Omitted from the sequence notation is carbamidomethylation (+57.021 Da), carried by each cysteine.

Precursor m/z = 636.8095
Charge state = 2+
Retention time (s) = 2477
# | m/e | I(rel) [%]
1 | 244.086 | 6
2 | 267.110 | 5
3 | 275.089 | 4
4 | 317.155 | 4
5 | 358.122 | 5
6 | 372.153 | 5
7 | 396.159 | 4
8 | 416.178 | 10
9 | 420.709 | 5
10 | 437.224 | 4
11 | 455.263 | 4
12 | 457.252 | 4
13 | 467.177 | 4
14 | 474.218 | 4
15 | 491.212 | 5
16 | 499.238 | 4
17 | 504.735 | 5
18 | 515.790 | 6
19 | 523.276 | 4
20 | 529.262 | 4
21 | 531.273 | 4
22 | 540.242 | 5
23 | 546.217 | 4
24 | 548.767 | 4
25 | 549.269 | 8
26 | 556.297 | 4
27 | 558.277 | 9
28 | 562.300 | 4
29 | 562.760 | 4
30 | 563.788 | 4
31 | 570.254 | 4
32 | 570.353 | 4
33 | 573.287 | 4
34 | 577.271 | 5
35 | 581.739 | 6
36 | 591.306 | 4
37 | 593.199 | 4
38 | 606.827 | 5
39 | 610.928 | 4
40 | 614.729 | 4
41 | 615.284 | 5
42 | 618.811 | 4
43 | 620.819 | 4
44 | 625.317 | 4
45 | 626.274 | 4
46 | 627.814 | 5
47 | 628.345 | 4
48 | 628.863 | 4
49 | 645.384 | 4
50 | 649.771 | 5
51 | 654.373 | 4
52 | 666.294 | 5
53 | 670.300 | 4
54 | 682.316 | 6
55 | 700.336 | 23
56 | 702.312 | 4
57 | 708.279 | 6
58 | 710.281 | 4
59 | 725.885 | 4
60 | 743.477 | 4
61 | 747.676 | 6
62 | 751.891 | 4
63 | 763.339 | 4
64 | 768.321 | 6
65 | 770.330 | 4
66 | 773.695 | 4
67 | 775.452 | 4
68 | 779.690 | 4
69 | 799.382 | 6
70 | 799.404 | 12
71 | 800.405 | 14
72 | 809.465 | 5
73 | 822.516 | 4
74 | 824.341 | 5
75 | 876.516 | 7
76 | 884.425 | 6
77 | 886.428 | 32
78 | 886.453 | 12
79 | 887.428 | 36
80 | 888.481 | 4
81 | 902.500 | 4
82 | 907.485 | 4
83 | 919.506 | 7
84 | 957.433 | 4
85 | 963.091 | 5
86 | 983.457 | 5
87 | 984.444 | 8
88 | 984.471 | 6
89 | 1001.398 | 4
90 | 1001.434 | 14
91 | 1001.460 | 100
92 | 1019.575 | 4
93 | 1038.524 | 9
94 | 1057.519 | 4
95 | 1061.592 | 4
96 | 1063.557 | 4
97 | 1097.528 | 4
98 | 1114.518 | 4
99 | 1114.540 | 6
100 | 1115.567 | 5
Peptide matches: {"ASIDSVNEYFK": "99%"}
Modifications: none
Precursor error: +0.8 ppm
Share of listed intensity explained: 41%
From protein: Phosphoglucomutase/phosphomannomutase (NEF87_004030, A0ABY6HW59)
Marked peaks: 1001.46 [y8] | 887.43 [y7+i] | 886.43 [y7] | 700.34 [y5] | 799.40 [y6] | 416.18 [internal-DSVN] | 549.27 [y9-NH3(2+)] | 984.44 [y8-NH3] | 1114.54 [y9] | 682.32 [y5-H2O] | 627.81 [precursor-H2O(2+)] | 983.46 [y8-H2O] | 573.29 [b6] | 548.77 [y9-H2O(2+)] | 457.25 [y3] | 474.22 [b5] | 670.30 [b7-NH3] | 1097.53 [y9-NH3]

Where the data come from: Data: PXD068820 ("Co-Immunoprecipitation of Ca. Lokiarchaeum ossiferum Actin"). The biological material was derived from Candidatus Lokiarchaeum ossiferum. Recorded for this sample: material: formaldehyde-crosslinked cell lysate; treatment: IgG beads (control); extract: immunoprecipitation, on-bead digest. Proteins were subjected to digestion with trypsin. Instrument used: timsTOF HT.